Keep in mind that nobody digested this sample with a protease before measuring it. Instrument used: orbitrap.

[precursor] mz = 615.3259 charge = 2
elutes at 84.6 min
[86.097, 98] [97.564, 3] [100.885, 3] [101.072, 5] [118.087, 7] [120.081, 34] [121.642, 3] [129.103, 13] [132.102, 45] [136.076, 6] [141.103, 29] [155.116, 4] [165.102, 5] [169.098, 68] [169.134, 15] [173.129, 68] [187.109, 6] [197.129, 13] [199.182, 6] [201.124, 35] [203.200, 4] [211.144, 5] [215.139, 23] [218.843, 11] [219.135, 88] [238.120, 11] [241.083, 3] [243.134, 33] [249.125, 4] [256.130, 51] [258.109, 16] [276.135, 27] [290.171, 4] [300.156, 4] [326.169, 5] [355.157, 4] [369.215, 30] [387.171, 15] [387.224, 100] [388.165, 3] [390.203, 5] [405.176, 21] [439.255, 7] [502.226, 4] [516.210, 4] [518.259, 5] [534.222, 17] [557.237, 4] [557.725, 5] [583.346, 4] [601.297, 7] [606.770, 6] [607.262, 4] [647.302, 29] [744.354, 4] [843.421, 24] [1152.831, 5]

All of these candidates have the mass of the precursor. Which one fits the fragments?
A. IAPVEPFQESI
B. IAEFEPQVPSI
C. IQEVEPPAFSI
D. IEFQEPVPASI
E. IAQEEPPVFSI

Answer: D (IEFQEPVPASI). Totals of matched b and y ions: 2 for A, 2 for B, 2 for C, 11 for D and 2 for E.

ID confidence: almost certain
Annotated peaks:
y(4)	387.224
immonium L/I	86.097
y(2)	219.135
PA internal	169.098
PAS internal	256.130
y(1)	132.102
y(2)-H2O	201.124
immonium F	120.081
b(2)	243.134
y(4)-H2O	369.215
b(5)	647.302
PA-CO internal	141.103
FQ internal	276.135
b(7)	843.421
a(2)	215.139
EFQ internal	405.176
EFQE internal	534.222
QE internal	258.109
PV-CO internal	169.134
PV internal	197.129
PAS-H2O internal	238.120
b(3)	390.203
b(4)	518.259
EPV internal	326.169
immonium Q	101.072
y(3)	290.171
FQEP internal	502.226
y(6)	583.346
b(6)	744.354